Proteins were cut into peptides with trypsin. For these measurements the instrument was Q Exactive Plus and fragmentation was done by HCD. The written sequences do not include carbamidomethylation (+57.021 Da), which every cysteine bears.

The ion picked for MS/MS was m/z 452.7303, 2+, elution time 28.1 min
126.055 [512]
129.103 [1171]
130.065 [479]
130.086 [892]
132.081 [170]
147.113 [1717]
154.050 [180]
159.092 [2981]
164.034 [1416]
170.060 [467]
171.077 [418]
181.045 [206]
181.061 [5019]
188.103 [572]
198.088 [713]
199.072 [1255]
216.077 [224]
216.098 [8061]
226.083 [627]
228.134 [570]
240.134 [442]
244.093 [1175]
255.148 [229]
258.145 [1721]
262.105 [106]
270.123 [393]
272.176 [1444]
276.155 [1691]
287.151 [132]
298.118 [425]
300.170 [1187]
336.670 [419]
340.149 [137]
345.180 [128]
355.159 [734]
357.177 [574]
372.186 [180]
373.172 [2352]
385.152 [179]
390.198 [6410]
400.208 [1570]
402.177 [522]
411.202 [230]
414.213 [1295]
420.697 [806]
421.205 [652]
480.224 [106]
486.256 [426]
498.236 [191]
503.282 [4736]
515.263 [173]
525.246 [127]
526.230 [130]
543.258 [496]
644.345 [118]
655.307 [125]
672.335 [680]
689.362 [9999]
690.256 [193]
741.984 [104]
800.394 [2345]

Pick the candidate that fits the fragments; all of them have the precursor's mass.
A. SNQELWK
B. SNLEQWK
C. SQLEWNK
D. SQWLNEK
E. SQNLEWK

Choose D, SQWLNEK. Number of matched b and y ions: 1 for A, 1 for B, 4 for C, 8 for D and 4 for E.

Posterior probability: 0.99
Assignments: [(129.103, "y1-H2O"), (130.086, "y1-NH3"), (147.113, "y1"), (159.092, "imm. W"), (188.103, "a2"), (198.088, "b2-H2O"), (199.072, "b2-NH3"), (216.098, "b2"), (226.083, "int. NE-H2O"), (228.134, "int. LN"), (244.093, "int. NE"), (258.145, "y2-H2O"), (272.176, "int. WL-CO"), (276.155, "y2"), (300.170, "int. WL"), (336.670, "y5-NH3 2+"), (357.177, "int. LNE"), (372.186, "y3-H2O"), (373.172, "y3-NH3"), (385.152, "b3-NH3"), (390.198, "y3"), (400.208, "y6-H2O 2+"), (402.177, "b3"), (414.213, "int. WLN"), (486.256, "y4-NH3"), (498.236, "b4-NH3"), (503.282, "y4"), (515.263, "b4"), (543.258, "int. WLNE"), (672.335, "y5-NH3"), (689.362, "y5"), (800.394, "y6-NH3")]